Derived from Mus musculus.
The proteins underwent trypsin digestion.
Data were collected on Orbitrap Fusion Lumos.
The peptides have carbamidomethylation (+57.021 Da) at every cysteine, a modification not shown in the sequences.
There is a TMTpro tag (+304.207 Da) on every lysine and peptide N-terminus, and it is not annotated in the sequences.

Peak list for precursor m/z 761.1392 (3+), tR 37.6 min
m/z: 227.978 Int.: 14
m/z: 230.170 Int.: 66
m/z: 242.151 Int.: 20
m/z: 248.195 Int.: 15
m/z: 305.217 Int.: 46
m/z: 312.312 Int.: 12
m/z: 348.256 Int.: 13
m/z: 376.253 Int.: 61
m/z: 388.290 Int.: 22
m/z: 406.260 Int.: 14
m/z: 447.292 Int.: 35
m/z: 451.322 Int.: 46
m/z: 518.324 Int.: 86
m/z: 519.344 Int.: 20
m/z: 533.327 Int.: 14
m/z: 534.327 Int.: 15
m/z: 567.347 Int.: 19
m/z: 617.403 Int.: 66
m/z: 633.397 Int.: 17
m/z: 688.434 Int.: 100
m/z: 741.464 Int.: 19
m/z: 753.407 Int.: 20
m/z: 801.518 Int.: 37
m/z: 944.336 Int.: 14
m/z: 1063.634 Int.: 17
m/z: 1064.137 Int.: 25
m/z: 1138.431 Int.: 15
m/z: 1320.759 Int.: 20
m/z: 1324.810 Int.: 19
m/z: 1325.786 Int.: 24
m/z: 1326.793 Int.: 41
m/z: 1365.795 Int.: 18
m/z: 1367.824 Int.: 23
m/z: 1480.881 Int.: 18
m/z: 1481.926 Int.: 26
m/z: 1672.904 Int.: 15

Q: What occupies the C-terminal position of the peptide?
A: Lysine, K.

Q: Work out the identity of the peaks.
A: 451.322 y1, 1480.881 y7, 376.253 b1, 447.292 b2, 518.324 b3, 617.403 b4, 688.434 b5, 801.518 b6, 348.256 a1, 242.151 int. AAV, 305.217 intact tag

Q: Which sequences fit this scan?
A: AAAVALPEEELKK
Reliability: high

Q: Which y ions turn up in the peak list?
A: y1 and y7.

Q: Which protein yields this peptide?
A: Rab3 GTPase-activating protein catalytic subunit (Rab3gap1, Q80UJ7), residues 904 to 916.

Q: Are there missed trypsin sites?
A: missed=1; after K12.